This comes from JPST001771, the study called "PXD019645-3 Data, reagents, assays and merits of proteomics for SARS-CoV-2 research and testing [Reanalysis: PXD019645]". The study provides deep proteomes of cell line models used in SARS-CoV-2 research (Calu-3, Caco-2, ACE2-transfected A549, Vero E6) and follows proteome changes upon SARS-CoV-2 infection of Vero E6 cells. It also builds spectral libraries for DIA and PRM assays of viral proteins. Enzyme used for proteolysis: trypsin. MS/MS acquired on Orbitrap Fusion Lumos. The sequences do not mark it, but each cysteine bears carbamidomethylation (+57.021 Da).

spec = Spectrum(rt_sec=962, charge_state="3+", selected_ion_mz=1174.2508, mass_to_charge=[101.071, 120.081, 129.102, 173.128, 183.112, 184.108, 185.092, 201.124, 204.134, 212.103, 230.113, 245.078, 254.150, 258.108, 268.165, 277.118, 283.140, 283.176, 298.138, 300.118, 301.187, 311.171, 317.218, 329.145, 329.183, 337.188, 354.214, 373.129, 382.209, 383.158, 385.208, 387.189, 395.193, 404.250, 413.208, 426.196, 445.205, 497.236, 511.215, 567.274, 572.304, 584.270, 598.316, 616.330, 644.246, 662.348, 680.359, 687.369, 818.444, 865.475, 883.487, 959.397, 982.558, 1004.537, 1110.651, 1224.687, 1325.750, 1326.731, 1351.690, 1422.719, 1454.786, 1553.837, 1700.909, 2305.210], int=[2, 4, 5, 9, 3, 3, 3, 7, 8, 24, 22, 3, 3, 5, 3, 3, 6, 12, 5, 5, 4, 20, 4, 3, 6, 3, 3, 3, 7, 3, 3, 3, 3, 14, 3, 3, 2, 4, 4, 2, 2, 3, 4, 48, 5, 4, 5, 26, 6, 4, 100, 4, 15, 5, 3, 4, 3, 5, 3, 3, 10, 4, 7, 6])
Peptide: GATVADSLDEQEAAFESVFVETNKVPVAPDSIGK (prob. 0.90)
Mods: none | Theoretical neutral mass: 3519.7257 Da | Error: +1.4 ppm | Cleavages seen: 15 of 33 | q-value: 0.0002 | Precursor neutral mass: 3519.731 Da
Ion assignments:
mz,ion
101.071,a(2)
120.081,Imm-F
129.102,y(1)-H2O
173.128,internal TV-CO
183.112,internal TV-H2O
201.124,internal TV
204.134,y(2)
212.103,b(3)-H2O
230.113,b(3)
245.078,internal DE
258.108,internal EQ
268.165,internal PVA
277.118,internal FE
300.118,internal PDS
301.187,a(4)
311.171,b(4)-H2O
317.218,y(3)
329.145,internal QEA
329.183,b(4)
382.209,b(5)-H2O
385.208,y(8)-NH3++
387.189,internal TVAD
404.250,y(4)
497.236,b(6)-H2O
567.274,internal PVAPDS
584.270,b(7)-H2O
598.316,y(6)-H2O
616.330,y(6)
687.369,y(7)
865.475,y(9)-H2O
883.487,y(9)
982.558,y(10)
1110.651,y(11)
1224.687,y(12)
1325.750,y(13)
1454.786,y(14)
1700.909,y(16)
2305.210,y(22)